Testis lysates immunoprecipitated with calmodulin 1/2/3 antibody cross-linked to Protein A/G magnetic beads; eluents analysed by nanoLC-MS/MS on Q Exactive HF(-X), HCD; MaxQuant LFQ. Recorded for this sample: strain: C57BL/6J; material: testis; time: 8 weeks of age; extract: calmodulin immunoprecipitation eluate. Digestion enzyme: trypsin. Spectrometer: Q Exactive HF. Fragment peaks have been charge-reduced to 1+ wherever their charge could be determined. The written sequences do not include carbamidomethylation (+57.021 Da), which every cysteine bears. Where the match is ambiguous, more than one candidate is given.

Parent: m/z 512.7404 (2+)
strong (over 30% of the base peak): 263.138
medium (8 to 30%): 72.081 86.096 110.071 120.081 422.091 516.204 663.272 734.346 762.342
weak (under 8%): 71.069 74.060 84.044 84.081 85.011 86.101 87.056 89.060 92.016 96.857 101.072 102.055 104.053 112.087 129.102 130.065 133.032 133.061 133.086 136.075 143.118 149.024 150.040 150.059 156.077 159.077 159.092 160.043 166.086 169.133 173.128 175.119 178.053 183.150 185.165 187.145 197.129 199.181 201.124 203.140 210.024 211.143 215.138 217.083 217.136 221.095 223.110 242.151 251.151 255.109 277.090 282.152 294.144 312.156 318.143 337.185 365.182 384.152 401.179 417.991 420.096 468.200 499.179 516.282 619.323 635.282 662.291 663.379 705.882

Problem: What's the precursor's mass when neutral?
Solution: Subtract 1.00728 from the m/z and multiply the result by 2: 1023.466 Da.

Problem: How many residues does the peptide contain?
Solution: 8 residues.

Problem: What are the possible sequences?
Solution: DREDFVPF, very likely, 95%

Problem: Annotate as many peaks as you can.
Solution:
* 263.138 = y2
* 663.272 = b5
* 516.204 = b4
* 72.081 = imm V
* 734.346 = a6
* 120.081 = imm F
* 762.342 = b6
* 166.086 = y1
* 401.179 = b3
* 84.044 = imm E-H2O
* 635.282 = a5
* 197.129 = int(VP)
* 255.109 = b2-NH3
* 499.179 = b4-NH3
* 384.152 = b3-NH3
* 169.133 = int(VP-CO)
* 102.055 = imm E
* 112.087 = imm R-NH3